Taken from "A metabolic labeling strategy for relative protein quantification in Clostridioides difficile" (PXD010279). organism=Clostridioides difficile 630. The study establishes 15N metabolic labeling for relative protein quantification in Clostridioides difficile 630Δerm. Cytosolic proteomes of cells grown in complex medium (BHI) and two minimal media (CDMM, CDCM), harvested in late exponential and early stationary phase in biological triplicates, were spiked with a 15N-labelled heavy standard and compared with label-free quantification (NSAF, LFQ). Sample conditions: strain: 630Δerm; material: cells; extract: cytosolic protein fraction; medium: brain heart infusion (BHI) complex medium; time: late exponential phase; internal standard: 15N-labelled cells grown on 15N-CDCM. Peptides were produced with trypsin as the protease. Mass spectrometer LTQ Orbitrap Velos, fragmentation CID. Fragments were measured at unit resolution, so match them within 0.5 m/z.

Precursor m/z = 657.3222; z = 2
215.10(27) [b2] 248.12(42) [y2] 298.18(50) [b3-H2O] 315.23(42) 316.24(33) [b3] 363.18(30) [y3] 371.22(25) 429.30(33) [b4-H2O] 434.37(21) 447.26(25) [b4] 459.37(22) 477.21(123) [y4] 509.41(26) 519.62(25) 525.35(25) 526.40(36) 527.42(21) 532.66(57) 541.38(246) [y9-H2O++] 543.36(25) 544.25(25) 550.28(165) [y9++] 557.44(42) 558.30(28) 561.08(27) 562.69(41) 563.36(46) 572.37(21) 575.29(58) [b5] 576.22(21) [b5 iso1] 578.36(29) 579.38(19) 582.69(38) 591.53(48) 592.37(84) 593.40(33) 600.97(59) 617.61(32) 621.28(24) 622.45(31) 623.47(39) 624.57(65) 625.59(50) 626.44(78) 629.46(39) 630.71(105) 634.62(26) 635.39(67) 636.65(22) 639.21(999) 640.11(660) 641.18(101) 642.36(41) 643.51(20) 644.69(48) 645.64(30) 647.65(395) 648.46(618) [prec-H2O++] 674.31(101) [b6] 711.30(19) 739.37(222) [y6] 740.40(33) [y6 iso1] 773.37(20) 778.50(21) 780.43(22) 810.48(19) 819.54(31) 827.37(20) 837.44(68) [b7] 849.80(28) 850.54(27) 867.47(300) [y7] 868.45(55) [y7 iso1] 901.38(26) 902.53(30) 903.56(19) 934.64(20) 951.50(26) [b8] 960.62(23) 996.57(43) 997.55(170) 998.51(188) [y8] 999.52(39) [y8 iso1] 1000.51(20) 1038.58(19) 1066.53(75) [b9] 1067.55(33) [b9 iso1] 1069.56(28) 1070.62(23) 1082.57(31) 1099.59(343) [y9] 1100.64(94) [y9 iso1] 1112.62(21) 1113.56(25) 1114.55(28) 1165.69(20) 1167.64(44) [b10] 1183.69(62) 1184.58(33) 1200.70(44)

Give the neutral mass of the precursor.
1312.630 Da, from (m/z − 1.00728) × 2.

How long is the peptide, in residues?
11 residues long.

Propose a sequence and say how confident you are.
ITTMQVYNDTK - firm

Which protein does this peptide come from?
serine-type D-Ala-D-Ala carboxypeptidase (CD630_05150, Q188W3), residues 204 to 214.

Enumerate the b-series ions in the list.
b2, b3, b4, b5, b6, b7, b8, b9 and b10.

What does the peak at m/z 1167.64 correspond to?
The peak at m/z 1167.64 is b10: the first 10 residues (ITTMQVYNDT), charge 1+.